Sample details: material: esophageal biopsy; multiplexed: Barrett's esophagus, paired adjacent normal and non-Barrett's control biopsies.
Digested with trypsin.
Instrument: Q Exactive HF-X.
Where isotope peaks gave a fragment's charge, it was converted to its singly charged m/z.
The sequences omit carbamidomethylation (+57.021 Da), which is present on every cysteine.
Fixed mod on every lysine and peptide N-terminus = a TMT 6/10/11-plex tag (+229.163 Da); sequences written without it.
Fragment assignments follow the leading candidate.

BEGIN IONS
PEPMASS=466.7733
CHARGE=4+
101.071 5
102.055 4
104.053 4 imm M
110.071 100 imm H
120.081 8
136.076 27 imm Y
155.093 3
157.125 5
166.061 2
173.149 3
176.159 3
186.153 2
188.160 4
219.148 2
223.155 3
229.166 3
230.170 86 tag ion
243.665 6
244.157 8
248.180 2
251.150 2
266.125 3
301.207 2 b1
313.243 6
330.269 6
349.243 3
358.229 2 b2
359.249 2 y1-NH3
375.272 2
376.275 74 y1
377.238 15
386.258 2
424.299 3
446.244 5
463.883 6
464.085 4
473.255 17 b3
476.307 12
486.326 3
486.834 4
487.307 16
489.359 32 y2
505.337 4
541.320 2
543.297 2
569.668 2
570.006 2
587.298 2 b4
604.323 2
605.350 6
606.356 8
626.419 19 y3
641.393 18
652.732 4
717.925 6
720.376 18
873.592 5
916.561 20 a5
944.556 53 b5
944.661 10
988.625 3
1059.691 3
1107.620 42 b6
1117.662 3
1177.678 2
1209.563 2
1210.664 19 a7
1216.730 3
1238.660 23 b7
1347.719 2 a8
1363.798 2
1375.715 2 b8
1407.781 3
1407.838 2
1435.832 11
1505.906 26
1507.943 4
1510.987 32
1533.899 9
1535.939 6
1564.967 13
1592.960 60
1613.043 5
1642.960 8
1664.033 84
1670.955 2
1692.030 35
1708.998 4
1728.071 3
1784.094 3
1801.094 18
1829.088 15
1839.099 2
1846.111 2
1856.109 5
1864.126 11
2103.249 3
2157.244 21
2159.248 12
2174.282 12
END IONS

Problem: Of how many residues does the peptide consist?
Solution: Length: 10 residues.

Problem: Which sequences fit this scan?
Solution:
- AGDNKYMHLK | 0.99